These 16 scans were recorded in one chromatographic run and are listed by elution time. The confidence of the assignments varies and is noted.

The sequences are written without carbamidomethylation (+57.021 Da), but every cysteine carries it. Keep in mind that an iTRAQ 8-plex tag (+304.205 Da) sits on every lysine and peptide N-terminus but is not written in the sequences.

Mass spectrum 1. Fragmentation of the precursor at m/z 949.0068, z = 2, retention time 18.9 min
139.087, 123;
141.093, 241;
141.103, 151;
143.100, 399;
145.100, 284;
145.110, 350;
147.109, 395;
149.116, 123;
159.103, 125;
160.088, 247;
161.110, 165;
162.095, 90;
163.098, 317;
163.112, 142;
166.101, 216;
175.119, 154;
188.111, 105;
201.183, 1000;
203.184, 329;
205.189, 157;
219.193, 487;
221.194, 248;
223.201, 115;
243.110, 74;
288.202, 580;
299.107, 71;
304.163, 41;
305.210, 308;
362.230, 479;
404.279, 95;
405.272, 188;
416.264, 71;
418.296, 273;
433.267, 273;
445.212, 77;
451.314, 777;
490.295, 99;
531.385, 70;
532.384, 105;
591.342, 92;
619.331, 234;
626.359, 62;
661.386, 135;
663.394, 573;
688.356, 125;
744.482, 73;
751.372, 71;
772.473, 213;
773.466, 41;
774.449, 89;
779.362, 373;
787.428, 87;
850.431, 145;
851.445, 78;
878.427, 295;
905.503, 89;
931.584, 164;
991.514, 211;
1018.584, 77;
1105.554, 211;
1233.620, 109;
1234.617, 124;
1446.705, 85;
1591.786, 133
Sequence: GAGECVINQPDK picked at isotope +1
How sure: 99%
Explained intensity: 35% | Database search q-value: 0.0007 | From protein: Putative carotenoid oxygenase (MAE_09040, B0JRH6) | Organism: Microcystis aeruginosa | Stretches of unproven order: P10-D11
Peaks accounted for: whole tag at 305.210, b1 at 362.230, a2 at 405.272, b2 at 433.267, y1 at 451.314, b3 at 490.295, b4 at 619.331, y3 at 663.394, b5 at 779.362, a6 at 850.431, b6 at 878.427, y5 at 905.503, b7 at 991.514, y6 at 1018.584, b8 at 1105.554, b9 at 1233.620, b9 iso1 at 1234.617, y10-17 at 1446.705

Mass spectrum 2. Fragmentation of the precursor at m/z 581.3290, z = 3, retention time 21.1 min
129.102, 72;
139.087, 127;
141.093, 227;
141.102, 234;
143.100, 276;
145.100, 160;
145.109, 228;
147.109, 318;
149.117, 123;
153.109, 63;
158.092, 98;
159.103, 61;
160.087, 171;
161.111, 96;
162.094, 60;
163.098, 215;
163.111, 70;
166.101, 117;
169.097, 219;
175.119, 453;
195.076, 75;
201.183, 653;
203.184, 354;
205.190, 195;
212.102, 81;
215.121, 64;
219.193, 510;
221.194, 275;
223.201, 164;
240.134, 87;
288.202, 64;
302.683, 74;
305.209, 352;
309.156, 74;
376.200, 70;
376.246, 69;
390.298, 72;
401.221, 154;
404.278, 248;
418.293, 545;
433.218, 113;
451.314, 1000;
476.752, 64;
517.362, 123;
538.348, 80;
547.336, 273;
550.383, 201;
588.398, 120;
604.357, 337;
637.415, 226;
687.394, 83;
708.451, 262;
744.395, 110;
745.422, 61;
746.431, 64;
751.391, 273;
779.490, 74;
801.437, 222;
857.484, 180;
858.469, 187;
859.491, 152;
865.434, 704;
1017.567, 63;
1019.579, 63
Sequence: LEGM[+15.9949]NPAASVK picked at isotope +1
How sure: 99%
Explained intensity: 37% | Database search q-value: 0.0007 | From protein: Cysteine synthase (cysK, B0JJZ9) | Organism: Microcystis aeruginosa | Stretches of unproven order: none
Peaks accounted for: internal PAA at 240.134, whole tag at 305.209, a1 at 390.298, b1 at 418.293, y1 at 451.314, b2 at 547.336, y2 at 550.383, b3 at 604.357, y3 at 637.415, b4-64 at 687.394, y4 at 708.451, b4 at 751.391, y5 at 779.490, b5-64 at 801.437, b5 at 865.434

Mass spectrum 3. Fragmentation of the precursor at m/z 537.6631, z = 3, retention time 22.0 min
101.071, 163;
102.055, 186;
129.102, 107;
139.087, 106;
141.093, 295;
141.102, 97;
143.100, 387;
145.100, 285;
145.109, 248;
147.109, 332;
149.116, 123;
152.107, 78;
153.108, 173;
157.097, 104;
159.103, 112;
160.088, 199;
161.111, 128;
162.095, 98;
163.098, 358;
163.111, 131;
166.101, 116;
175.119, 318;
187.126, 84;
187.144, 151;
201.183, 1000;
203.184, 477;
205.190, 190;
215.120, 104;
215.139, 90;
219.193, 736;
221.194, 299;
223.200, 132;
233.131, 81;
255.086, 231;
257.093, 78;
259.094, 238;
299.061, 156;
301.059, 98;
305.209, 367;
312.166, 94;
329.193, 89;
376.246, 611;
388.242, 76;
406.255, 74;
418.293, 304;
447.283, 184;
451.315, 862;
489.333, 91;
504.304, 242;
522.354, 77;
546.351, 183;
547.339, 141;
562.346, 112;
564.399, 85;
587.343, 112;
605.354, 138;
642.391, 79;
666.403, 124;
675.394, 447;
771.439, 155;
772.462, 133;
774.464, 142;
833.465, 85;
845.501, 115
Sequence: AAVEVAVSQK picked at isotope +1
How sure: 99%
Explained intensity: 26% | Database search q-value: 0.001 | From protein: mannose-1-phosphate guanylyltransferase (rfbM, B0JXB9) | Organism: Microcystis aeruginosa | Stretches of unproven order: S8-Q9
Peaks accounted for: Q immonium at 101.071, E immonium at 102.055, whole tag at 305.209, b1 at 376.246, b2 at 447.283, y1 at 451.315, b3 at 546.351, y2-17 at 562.346, y3 at 666.403, b4 at 675.394, b5 at 774.464, b6 at 845.501

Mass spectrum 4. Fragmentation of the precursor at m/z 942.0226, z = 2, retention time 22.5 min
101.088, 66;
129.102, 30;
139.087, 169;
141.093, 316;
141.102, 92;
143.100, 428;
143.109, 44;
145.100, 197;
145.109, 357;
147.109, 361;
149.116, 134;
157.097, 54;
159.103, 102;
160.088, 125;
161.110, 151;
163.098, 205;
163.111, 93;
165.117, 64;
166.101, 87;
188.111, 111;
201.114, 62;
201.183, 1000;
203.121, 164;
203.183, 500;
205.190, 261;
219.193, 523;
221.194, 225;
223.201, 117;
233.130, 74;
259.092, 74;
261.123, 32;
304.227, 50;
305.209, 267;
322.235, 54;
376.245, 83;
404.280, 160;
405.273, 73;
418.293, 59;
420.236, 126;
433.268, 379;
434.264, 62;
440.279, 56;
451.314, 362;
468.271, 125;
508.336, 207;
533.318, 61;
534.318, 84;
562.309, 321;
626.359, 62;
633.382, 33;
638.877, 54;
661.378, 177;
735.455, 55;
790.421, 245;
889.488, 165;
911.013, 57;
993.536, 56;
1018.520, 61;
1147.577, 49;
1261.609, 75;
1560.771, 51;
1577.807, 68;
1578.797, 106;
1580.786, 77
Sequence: QEVEVEENIGK picked at isotope +1
How sure: 99%
Explained intensity: 26% | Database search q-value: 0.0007 | From protein: Uncharacterized protein (MAE_39590, B0JQR2) | Organism: Microcystis aeruginosa | Stretches of unproven order: none
Peaks accounted for: whole tag at 305.209, a1 at 405.273, b1 at 433.268, y1 at 451.314, y2 at 508.336, a2 at 534.318, b2 at 562.309, a3 at 633.382, b3 at 661.378, y4 at 735.455, b4 at 790.421, b5 at 889.488, y6 at 993.536, b6 at 1018.520, b7 at 1147.577, b8 at 1261.609

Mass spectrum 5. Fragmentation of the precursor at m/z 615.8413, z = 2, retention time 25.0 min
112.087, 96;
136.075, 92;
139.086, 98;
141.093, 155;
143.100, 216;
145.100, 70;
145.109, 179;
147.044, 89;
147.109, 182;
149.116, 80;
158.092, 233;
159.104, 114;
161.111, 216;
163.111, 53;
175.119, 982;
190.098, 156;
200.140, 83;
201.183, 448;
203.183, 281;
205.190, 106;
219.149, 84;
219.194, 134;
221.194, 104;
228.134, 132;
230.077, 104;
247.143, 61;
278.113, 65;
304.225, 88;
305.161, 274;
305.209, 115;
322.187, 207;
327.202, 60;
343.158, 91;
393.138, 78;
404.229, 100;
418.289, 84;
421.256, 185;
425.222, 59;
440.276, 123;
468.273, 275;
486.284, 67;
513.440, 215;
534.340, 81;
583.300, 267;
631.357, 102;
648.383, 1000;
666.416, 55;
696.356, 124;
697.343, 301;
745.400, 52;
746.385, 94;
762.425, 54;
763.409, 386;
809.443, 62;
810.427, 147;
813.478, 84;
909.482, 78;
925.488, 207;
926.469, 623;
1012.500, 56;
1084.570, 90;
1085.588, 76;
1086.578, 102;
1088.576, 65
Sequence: YN[+0.9840]NIVFR
How sure: 99%
Error: -2.5 ppm | Explained intensity: 52% | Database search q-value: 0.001 | From protein: Porin type major outer membrane protein (MAE_27990, B0JJH9) | Organism: Microcystis aeruginosa | Stretches of unproven order: none
Peaks accounted for: R-17 immonium at 112.087, Y immonium at 136.075, y1-17 at 158.092, y1 at 175.119, internal NI-28 at 200.140, internal VF-28 at 219.149, internal NI at 228.134, internal N[+0.9840]N at 230.077, internal VF at 247.143, y2-17 at 305.161, y2 at 322.187, internal NIV at 327.202, internal N[+0.9840]NI at 343.158, y3-17 at 404.229, y3 at 421.256, a1 at 440.276, b1 at 468.273, y4 at 534.340, b2 at 583.300, y5-17 at 631.357, y5 at 648.383, b3 at 697.343, y6-17 at 746.385, y6 at 763.409, b4 at 810.427, b5 at 909.482

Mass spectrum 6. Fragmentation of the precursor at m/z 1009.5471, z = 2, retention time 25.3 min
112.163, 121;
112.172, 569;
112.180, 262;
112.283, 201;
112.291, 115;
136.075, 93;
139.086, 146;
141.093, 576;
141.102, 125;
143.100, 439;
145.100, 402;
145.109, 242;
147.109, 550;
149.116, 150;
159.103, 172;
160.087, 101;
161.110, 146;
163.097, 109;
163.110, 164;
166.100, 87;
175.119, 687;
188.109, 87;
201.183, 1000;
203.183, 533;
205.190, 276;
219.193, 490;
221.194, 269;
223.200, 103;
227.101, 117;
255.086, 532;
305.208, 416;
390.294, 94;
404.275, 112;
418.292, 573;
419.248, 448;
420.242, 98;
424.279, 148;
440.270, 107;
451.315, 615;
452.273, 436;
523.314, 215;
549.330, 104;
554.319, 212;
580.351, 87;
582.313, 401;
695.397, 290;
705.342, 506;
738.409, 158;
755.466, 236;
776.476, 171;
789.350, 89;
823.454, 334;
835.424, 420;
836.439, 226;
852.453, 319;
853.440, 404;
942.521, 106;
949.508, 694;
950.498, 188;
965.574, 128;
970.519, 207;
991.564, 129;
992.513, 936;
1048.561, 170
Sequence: NYIQFPDQQEK
How sure: 80%
Peaks accounted for: Y immonium at 136.075, whole tag at 305.208, b1 at 419.248, y1 at 451.315, a2 at 554.319, y2 at 580.351, b2 at 582.313, b3 at 695.397, b4 at 823.454, a5 at 942.521, b5 at 970.519

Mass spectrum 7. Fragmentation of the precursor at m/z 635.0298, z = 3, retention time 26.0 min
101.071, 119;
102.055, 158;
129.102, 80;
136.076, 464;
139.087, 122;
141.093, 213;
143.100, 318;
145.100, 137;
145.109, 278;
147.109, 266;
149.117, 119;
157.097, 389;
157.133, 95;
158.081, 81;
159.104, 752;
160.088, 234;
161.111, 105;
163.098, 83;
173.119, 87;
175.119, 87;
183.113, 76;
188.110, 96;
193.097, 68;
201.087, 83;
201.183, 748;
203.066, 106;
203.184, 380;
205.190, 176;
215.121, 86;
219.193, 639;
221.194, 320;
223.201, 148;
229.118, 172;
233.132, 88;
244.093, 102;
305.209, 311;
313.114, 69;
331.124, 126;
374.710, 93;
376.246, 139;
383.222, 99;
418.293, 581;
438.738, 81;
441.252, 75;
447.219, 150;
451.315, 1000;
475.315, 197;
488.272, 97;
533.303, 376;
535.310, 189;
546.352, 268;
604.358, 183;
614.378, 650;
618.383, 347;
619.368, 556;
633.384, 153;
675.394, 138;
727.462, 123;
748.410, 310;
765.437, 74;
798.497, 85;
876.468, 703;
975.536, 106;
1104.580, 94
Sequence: IGASDQVEAIYK picked at isotope +1
How sure: 99%
Explained intensity: 37% | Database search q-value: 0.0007 | From protein: Glucose-6-phosphate isomerase (pgi, B0JVE7) | Organism: Microcystis aeruginosa | Stretches of unproven order: none
Peaks accounted for: Q immonium at 101.071, E immonium at 102.055, Y immonium at 136.076, whole tag at 305.209, internal SDQ-18 at 313.114, internal SDQ at 331.124, b1 at 418.293, y1 at 451.315, b2 at 475.315, b3 at 546.352, y2 at 614.378, b4 at 633.384, y3 at 727.462, b5 at 748.410, y4 at 798.497, b6 at 876.468, b7 at 975.536, b8 at 1104.580

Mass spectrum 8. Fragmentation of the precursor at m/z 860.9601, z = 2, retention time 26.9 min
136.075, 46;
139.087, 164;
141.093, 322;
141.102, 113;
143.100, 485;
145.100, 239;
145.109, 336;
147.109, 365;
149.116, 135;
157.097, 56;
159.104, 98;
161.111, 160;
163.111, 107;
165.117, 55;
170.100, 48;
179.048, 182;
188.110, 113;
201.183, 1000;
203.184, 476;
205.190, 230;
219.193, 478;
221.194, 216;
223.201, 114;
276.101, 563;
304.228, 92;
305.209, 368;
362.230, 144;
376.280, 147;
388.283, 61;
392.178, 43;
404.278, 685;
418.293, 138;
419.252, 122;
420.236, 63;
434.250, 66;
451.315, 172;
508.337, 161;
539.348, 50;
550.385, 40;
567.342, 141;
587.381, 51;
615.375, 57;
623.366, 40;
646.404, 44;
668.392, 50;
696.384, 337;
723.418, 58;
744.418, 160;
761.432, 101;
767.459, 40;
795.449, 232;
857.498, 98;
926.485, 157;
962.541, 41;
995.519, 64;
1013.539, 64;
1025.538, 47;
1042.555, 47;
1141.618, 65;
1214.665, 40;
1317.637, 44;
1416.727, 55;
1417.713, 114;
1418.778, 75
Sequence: VYEVMSKPC
How sure: 99%
Error: -5.4 ppm | Explained intensity: 31% | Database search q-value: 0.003 | From protein: CP12 polypeptide (MAE_59170, B0JJ31) | Organism: Microcystis aeruginosa | Stretches of unproven order: none
Peaks accounted for: Y immonium at 136.075, y1 at 179.048, y2 at 276.101, whole tag at 305.209, a1 at 376.280, internal YEV at 392.178, b1 at 404.278, a2 at 539.348, b2 at 567.342, a3 at 668.392, b3 at 696.384, b7^2+ at 723.418, a4 at 767.459, b4 at 795.449, b5 at 926.485, b6-18 at 995.519, b6 at 1013.539, y6 at 1025.538, y8 at 1317.637

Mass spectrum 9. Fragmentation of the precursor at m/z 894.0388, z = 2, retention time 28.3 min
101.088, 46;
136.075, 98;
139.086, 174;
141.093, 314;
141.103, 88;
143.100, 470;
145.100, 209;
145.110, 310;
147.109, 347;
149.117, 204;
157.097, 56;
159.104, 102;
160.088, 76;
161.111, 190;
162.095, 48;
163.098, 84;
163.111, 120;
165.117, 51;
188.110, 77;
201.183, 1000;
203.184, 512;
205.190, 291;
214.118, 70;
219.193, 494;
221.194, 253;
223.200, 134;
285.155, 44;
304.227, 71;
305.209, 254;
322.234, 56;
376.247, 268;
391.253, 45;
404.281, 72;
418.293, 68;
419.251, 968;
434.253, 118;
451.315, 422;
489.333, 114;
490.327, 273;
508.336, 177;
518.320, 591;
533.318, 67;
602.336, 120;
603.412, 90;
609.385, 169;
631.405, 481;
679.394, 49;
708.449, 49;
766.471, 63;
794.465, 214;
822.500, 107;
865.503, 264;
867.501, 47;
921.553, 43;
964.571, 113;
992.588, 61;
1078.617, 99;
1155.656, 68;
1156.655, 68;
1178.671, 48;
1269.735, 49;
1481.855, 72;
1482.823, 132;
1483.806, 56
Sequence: NVLYAVNVTGK picked at isotope +1
How sure: 99%
Explained intensity: 40% | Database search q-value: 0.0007 | From protein: 2,3-diketo-5-methylthiopentyl-1-phosphate enolase (mtnW, B0JTU1) | Organism: Microcystis aeruginosa | Stretches of unproven order: none
Peaks accounted for: Y immonium at 136.075, internal AVN at 285.155, whole tag at 305.209, a1 at 391.253, b1 at 419.251, y1 at 451.315, a2 at 490.327, y2 at 508.336, b2 at 518.320, a3 at 603.412, y3 at 609.385, b3 at 631.405, y4 at 708.449, a4 at 766.471, b4 at 794.465, y5 at 822.500, b5 at 865.503, y6 at 921.553, b6 at 964.571, y7 at 992.588, b7 at 1078.617, y8 at 1155.656, y8 iso1 at 1156.655

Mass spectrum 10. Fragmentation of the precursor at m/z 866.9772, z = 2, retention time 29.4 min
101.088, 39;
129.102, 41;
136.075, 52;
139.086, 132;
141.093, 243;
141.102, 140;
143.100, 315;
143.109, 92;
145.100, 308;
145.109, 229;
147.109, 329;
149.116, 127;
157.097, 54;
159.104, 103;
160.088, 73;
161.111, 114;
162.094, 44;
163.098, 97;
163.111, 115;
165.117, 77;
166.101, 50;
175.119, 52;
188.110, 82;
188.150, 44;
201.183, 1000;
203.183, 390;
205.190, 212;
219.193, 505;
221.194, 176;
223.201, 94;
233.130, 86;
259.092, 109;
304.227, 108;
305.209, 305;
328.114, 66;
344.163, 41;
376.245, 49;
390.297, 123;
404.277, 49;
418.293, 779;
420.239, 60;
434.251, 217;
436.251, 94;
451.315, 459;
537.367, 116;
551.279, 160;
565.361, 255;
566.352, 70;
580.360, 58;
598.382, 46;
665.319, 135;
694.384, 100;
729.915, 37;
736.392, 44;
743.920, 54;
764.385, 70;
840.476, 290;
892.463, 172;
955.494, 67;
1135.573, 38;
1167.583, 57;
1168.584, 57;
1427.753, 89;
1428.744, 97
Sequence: MDNVQLEFK picked at isotope +1
How sure: 85%
Explained intensity: 13% | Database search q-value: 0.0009 | From protein: ATP-dependent Clp protease ATP-binding subunit ClpX (clpX, B0JL96) | Organism: Microcystis aeruginosa | Stretches of unproven order: Q5-E7
Peaks accounted for: whole tag at 305.209, b1 at 436.251, y1 at 451.315, b2 at 551.279, y2 at 598.382, b3 at 665.319, a4 at 736.392, b4 at 764.385

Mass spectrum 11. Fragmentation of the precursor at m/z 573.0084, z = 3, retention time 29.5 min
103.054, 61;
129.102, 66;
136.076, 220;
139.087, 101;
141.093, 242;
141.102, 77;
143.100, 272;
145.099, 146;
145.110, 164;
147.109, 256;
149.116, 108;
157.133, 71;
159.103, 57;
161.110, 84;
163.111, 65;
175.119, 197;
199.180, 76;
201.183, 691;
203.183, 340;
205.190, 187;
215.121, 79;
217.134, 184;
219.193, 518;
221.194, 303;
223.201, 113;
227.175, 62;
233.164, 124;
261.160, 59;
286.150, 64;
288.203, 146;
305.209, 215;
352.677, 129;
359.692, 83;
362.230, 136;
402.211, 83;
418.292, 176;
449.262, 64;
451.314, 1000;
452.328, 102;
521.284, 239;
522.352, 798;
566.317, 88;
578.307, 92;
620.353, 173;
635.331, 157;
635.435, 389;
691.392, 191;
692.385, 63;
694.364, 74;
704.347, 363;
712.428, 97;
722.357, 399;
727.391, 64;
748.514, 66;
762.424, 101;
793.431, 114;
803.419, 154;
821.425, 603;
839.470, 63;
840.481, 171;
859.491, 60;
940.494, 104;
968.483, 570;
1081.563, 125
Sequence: GSEGSVFILAK picked at isotope +1
How sure: 99%
Explained intensity: 44% | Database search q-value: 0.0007 | From protein: Fibrillin (MAE_02840, B0JMU2) | Organism: Microcystis aeruginosa | Stretches of unproven order: none
Peaks accounted for: whole tag at 305.209, b1 at 362.230, b2 at 449.262, y1 at 451.314, y2 at 522.352, b3 at 578.307, b4 at 635.331, y3 at 635.435, a5 at 694.364, b5-18 at 704.347, b5 at 722.357, y4 at 748.514, a6 at 793.431, b6-18 at 803.419, b6 at 821.425, a7 at 940.494, b7 at 968.483, b8 at 1081.563

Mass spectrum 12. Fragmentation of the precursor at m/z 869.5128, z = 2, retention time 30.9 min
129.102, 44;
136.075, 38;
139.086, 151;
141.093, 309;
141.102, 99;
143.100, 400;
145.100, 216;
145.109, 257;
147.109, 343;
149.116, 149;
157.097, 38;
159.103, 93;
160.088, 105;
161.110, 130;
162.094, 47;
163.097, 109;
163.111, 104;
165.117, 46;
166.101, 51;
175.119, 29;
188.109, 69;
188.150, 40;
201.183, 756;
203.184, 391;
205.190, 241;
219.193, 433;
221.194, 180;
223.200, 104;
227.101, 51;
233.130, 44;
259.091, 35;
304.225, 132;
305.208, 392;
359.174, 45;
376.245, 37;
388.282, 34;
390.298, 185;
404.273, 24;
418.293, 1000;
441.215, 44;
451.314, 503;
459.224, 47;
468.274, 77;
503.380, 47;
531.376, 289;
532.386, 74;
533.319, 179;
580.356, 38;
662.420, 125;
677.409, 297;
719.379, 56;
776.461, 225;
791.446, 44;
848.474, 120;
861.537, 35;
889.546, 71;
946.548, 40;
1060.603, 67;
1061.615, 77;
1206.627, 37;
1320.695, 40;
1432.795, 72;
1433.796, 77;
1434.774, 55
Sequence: ILMNIGNPEK picked at isotope +1
How sure: 99%
Explained intensity: 37% | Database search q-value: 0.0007 | From protein: Phosphoenolpyruvate synthase (MAE_02620, B0JM67) | Organism: Microcystis aeruginosa | Stretches of unproven order: none
Peaks accounted for: whole tag at 305.208, internal LMN at 359.174, a1 at 390.298, b1 at 418.293, y1 at 451.314, a2 at 503.380, b2 at 531.376, y2 at 580.356, b3 at 662.420, y3 at 677.409, b4 at 776.461, y4 at 791.446, y5 at 848.474, b5 at 889.546, b6 at 946.548, b7 at 1060.603, b7 iso1 at 1061.615, y8 at 1206.627

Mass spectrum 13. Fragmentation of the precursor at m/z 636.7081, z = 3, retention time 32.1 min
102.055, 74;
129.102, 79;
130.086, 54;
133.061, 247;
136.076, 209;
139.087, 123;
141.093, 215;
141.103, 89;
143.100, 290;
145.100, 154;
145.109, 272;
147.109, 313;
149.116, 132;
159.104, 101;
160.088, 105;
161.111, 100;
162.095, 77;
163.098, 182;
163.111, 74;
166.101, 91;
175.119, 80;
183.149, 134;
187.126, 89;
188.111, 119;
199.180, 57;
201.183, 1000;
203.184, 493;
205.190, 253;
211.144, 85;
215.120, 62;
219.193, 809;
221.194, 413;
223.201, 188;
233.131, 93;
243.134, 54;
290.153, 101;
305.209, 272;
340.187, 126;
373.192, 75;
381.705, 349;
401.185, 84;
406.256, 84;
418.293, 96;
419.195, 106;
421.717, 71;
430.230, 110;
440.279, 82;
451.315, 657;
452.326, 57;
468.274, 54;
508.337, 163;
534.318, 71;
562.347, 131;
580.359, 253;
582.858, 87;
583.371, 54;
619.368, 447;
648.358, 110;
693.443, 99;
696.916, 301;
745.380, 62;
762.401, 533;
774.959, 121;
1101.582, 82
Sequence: TQNNPLELIEK picked at isotope +1
How sure: 99%
Explained intensity: 21% | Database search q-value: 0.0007 | From protein: non-specific serine/threonine protein kinase (kaiC, B0JQ11) | Organism: Microcystis aeruginosa | Stretches of unproven order: P5-E7
Peaks accounted for: E immonium at 102.055, whole tag at 305.209, b1 at 406.256, y1 at 451.315, b2 at 534.318, y2-18 at 562.347, y2 at 580.359, b3 at 648.358, y3 at 693.443, b4-17 at 745.380, b4 at 762.401, b7 at 1101.582

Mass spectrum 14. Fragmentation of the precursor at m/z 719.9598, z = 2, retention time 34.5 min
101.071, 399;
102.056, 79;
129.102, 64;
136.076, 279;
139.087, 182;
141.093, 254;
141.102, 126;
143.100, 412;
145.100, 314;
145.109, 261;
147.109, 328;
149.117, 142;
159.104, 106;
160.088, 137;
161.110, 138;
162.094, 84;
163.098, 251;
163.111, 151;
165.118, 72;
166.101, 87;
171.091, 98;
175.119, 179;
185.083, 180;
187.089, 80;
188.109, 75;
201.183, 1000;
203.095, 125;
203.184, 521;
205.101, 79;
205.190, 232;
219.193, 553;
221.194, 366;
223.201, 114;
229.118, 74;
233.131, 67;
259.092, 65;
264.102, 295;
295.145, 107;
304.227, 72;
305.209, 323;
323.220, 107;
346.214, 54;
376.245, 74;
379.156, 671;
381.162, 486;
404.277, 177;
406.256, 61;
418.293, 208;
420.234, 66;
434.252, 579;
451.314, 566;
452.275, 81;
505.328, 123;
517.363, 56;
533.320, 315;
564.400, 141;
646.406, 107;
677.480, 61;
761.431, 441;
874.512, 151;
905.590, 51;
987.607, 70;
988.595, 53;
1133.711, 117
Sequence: EVIDLIK picked at isotope +1
How sure: 75%
Peaks accounted for: E immonium at 102.056, whole tag at 305.209, a1 at 406.256, b1 at 434.252, y1 at 451.314, a2 at 505.328, b2 at 533.320, y2 at 564.400, b3 at 646.406, y3 at 677.480, b4 at 761.431, b5 at 874.512, y5 at 905.590

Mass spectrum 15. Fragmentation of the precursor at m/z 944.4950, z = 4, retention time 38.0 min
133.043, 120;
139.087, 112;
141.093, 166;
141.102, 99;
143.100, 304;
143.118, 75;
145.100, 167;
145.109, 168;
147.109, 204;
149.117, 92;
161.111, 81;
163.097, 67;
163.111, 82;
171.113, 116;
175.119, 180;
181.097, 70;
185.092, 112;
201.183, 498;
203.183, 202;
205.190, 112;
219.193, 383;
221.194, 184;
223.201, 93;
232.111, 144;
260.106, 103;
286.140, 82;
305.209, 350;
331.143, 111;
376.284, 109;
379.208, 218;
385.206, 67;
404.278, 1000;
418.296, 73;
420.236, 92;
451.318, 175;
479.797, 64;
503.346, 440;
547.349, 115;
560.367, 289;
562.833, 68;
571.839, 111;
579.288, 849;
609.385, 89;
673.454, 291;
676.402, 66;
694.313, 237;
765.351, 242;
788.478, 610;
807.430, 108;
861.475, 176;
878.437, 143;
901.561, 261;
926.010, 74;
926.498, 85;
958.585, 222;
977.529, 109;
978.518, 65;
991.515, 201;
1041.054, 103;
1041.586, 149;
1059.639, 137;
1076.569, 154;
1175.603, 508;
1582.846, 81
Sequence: AIAEVIGEQLEDAFTN[+0.9840]ALSELGKFDAEQR picked at isotope +1
How sure: 30%
Other possibilities: AIAEVIGEQLEDAFTNALSELGKFDAEQR picked at isotope +2 - 20%; AIAEVIGEQ[+0.9840]LEDAFTNALSELGKFDAEQR picked at isotope +1 - 5%
Peaks accounted for (best match): y1 at 175.119, whole tag at 305.209, b3 at 560.367, y6 at 765.351, b5 at 788.478, b6 at 901.561, b7 at 958.585

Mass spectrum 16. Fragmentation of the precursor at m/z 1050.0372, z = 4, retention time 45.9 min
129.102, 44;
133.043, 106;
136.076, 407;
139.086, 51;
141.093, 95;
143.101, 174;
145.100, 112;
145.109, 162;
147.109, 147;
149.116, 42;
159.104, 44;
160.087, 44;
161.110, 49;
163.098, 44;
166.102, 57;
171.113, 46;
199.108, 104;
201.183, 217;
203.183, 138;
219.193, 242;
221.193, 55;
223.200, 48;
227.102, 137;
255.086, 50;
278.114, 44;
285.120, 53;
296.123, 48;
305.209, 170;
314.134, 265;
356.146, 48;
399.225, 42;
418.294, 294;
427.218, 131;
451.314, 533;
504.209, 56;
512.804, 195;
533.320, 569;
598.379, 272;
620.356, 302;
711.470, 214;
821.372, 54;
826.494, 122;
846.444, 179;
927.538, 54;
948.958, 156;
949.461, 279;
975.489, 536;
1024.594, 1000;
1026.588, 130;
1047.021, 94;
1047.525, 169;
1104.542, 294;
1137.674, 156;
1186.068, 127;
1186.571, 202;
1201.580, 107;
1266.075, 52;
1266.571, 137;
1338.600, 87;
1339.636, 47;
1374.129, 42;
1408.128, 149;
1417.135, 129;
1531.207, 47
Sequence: LDSPEEPEYNYVRPVDYCSGASLLVPTELFK picked at isotope +1
How sure: 99%
Explained intensity: 63% | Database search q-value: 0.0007 | From protein: Glycosyl transferase family 2 (MAE_53190, B0JYA3) | Organism: Microcystis aeruginosa | Stretches of unproven order: P4-E5, P7-E8, Y9-R13, P14-V15, S19-S22, V25-E28
Peaks accounted for: C(cam) immonium at 133.043, Y immonium at 136.076, internal PT-28 at 171.113, internal PT at 199.108, internal PE at 227.102, internal YN at 278.114, internal SPE-18 at 296.123, whole tag at 305.209, internal SPE at 314.134, b1 at 418.294, internal VPTE at 427.218, y1 at 451.314, internal PEYN at 504.209, b2 at 533.320, y2 at 598.379, b3 at 620.356, y3 at 711.470, b5 at 846.444, b13^2+ at 948.958, b13^2+ iso1 at 949.461, b6 at 975.489, b15^2+ at 1047.021, b15^2+ iso1 at 1047.525, b16^2+ at 1104.542, y7 at 1137.674, b17^2+ at 1186.068, b17^2+ iso1 at 1186.571, b8 at 1201.580, b18^2+ at 1266.075, b18^2+ iso1 at 1266.571, b22-18^2+ at 1408.128, b22^2+ at 1417.135

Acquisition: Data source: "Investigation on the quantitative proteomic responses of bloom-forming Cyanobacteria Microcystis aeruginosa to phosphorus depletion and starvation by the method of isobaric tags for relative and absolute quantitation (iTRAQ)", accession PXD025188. Sample from Microcystis aeruginosa. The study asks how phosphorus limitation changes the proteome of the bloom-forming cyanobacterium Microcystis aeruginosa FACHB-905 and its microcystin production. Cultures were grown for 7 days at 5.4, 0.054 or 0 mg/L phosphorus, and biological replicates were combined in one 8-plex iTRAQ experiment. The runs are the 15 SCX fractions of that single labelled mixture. Experimental condition: strain: FACHB-905; material: cells; medium: BG-11 with varied phosphorus; time: 7 days; mixed conditions: phosphorus 5.4 mg/L (2 replicates), 0.054 mg/L (3 replicates), 0 mg/L (3 replicates); fraction: SCX fraction 6. Proteins were subjected to digestion with trypsin. Instrument and fragmentation method: Q Exactive HF, HCD.